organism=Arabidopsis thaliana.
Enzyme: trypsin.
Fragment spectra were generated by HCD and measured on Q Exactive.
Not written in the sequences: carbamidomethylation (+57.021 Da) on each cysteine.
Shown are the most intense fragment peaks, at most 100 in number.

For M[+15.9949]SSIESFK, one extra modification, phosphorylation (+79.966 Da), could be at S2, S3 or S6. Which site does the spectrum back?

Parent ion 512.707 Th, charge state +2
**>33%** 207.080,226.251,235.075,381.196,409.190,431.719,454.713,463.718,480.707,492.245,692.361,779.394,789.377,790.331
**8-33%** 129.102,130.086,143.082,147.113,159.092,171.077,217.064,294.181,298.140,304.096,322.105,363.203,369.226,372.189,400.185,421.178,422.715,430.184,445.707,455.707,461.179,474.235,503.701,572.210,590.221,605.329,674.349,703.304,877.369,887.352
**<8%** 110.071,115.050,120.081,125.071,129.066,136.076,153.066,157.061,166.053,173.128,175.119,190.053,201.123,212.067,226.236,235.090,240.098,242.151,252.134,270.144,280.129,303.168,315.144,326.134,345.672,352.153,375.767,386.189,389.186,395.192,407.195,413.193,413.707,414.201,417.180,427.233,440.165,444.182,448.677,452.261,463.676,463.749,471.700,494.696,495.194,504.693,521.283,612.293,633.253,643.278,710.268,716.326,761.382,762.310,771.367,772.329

Ion(s) y3 at 461.179, y4 at 590.221 and y5 at 703.304: match for S6, no match for S3. A modification at S6 accounts for b2 at 235.075, y4 at 590.221 and y6 at 790.331, whereas one at S2 does not. Position of the modification: S6. Written out: M[+15.9949]SSIES[+79.9663]FK.

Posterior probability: 99%
Fragment matches: 147.113 is y1 | 294.181 is y2 | 461.179 is y3 | 590.221 is y4 | 703.304 is y5 | 352.153 is y5^2 | 790.331 is y6 | 877.369 is y7 | 235.075 is b2 | 322.105 is b3 | 129.102 is y1-H2O | 130.086 is y1-NH3 | 363.203 is y3-H3PO4 | 492.245 is y4-H3PO4 | 572.210 is y4-H2O | 605.329 is y5-H3PO4 | 303.168 is y5-H3PO4^2 | 692.361 is y6-H3PO4 | 772.329 is y6-H2O | 779.394 is y7-H3PO4 | 430.184 is y7-H2O^2 | 171.077 is b2-CH4SO | 217.064 is b2-H2O | 304.096 is b3-H2O | 417.180 is b4-H2O | 633.253 is b6-H3PO4 | 207.080 is a2 | 463.718 is precursor-H3PO4^2 | 480.707 is precursor-CH4SO^2 | 503.701 is precursor-H2O^2 | 173.128 is internal-SI-CO | 201.123 is internal-SI | 120.081 is imm. F